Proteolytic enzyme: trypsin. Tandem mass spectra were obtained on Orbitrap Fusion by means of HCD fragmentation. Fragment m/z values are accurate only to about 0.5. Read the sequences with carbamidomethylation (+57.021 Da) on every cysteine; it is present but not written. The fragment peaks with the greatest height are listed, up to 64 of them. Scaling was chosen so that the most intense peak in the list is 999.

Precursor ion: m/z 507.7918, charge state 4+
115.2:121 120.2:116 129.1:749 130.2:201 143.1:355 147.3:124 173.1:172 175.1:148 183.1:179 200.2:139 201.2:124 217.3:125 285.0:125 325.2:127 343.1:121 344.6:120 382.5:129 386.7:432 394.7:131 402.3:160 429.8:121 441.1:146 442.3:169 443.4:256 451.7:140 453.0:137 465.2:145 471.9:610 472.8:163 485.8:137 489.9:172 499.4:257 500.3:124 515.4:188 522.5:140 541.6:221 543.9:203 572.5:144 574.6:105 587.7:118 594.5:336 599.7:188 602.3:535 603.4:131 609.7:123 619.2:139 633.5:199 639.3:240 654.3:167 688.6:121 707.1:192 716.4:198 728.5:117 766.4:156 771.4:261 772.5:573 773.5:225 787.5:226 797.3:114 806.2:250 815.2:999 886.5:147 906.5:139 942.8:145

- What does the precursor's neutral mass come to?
  Multiplying (m/z − 1.00728) by 4 gives a neutral mass of 2027.138 Da.

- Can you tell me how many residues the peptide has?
  21 residues in total.

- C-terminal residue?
  R, that is, arginine.

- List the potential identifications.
  LSAKPTGGEGSTGLGLSIVKR 0.99

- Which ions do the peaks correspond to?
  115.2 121 ?
120.2 116 ?
129.1 749 ?
130.2 201 ?
143.1 355 ?
147.3 124 ?
173.1 172 a2
175.1 148 y1
183.1 179 b2-H2O
200.2 139 ?
201.2 124 ?
217.3 125 ?
285.0 125 ?
325.2 127 ?
343.1 121 ?
344.6 120 ?
382.5 129 ?
386.7 432 y7^2
394.7 131 ?
402.3 160 y3
429.8 121 ?
441.1 146 ?
442.3 169 ?
443.4 256 ?
451.7 140 ?
453.0 137 ?
465.2 145 ?
471.9 610 y9^2 or y15-H2O^3
472.8 163 ?
485.8 137 ?
489.9 172 ?
499.4 257 ?
500.3 124 ?
515.4 188 y4
522.5 140 y10^2
541.6 221 ?
543.9 203 b12^2 or y17^3
572.5 144 b13^2
574.6 105 ?
587.7 118 ?
594.5 336 y12^2
599.7 188 ?
602.3 535 y5
603.4 131 y5+i
609.7 123 ?
619.2 139 ?
633.5 199 ?
639.3 240 ?
654.3 167 ?
688.6 121 ?
707.1 192 ?
716.4 198 ?
728.5 117 ?
766.4 156 y16^2
771.4 261 ?
772.5 573 y7
773.5 225 y7+i
787.5 226 ?
797.3 114 ?
806.2 250 ?
815.2 999 y17^2
886.5 147 ?
906.5 139 ?
942.8 145 y9

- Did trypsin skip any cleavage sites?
  1; cleavage was missed after K20.

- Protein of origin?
  histidine kinase (KEC54_12050, A0AAX3WRI2), residues 552 to 572 (shared; other genes: 2).

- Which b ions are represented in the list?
  b13.